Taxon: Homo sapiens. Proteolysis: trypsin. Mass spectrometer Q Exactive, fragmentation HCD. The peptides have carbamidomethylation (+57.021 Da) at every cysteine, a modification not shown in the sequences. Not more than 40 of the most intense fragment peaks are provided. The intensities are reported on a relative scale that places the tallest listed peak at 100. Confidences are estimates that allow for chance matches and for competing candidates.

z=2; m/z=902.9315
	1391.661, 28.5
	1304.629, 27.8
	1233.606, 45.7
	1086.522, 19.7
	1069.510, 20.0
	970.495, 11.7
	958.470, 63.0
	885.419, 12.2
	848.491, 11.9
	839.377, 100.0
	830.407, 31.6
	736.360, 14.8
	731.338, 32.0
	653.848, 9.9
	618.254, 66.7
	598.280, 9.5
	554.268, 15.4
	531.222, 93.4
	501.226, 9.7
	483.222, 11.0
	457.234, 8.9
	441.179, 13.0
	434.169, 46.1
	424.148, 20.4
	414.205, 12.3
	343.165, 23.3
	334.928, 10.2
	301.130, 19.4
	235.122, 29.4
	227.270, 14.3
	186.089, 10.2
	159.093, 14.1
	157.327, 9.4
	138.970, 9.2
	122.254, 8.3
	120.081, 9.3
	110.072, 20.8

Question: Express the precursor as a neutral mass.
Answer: From (m/z − 1.00728) × 2 we get 1803.848 Da.

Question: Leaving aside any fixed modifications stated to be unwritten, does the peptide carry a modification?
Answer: The answer is no.

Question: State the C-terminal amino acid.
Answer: D (aspartate).

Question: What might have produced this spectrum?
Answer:
  LDNASAFQGAVISPHYD - confident, 99%

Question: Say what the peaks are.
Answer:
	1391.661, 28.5 y13
	1304.629, 27.8 y12
	1233.606, 45.7 y11
	1086.522, 19.7 y10
	1069.510, 20.0 y10-17
	970.495, 11.7 none
	958.470, 63.0 y9
	885.419, 12.2 none
	848.491, 11.9 none
	839.377, 100.0 none
	830.407, 31.6 y7
	736.360, 14.8 none
	731.338, 32.0 y6
	653.848, 9.9 none
	618.254, 66.7 y5
	598.280, 9.5 none
	554.268, 15.4 none
	531.222, 93.4 y4
	501.226, 9.7 b5
	483.222, 11.0 b5-18
	457.234, 8.9 none
	441.179, 13.0 none
	434.169, 46.1 y3
	424.148, 20.4 none
	414.205, 12.3 b4
	343.165, 23.3 b3
	334.928, 10.2 none
	301.130, 19.4 internal HY
	235.122, 29.4 internal PH
	227.270, 14.3 none
	186.089, 10.2 internal NA
	159.093, 14.1 none
	157.327, 9.4 none
	138.970, 9.2 none
	122.254, 8.3 none
	120.081, 9.3 F immonium
	110.072, 20.8 H immonium